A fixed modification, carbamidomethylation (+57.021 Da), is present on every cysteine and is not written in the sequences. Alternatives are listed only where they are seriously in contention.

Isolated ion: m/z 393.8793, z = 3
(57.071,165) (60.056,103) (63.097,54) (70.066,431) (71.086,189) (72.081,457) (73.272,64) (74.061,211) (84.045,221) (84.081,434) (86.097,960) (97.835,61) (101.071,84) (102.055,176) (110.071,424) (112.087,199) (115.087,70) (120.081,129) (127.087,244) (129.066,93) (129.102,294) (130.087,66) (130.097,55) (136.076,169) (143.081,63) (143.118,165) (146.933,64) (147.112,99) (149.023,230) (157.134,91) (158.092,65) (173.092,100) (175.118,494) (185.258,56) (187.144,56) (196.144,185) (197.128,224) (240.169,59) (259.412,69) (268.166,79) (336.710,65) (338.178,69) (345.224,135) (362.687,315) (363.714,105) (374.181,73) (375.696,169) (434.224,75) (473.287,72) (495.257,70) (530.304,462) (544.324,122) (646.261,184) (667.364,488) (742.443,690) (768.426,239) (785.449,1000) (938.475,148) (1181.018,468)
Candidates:
1. QLAAEHGQAVR [99%]
Mods: none
Share of listed intensity explained: 37%
Bond coverage: 7 of 10
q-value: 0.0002
Source protein: Protein-arginine rhamnosyltransferase (earP, Q9HZZ1)
Position in protein: 26-36
Taxon: Pseudomonas aeruginosa
Stretches of unproven order: Q1-L2, A4-E5, A9-V10
Labelled peaks: 72.081: imm. V; 84.045: imm. E-H2O; 86.097: imm. L/I; 101.071: a(1); 102.055: imm. E; 110.071: imm. H; 112.087: imm. R-NH3; 158.092: y(1)-NH3; 175.118: y(1); 345.224: y(3); 434.224: y(8)(2+); 473.287: y(4); 495.257: b(5)-H2O; 530.304: y(5); 667.364: y(6); 938.475: y(9)

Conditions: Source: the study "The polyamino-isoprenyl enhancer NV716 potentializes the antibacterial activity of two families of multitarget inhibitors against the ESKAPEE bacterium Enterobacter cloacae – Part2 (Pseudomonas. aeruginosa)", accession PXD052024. This sample is of Pseudomonas aeruginosa BWHPSA046 origin. Conditions of this sample: strain: PAO1; material: total cell lysate; extract: streptavidin enrichment of desthiobiotin-clicked proteins. Protease: trypsin. MS used: Q Exactive Plus. Fragment peaks have been charge-reduced to 1+ wherever their charge could be determined.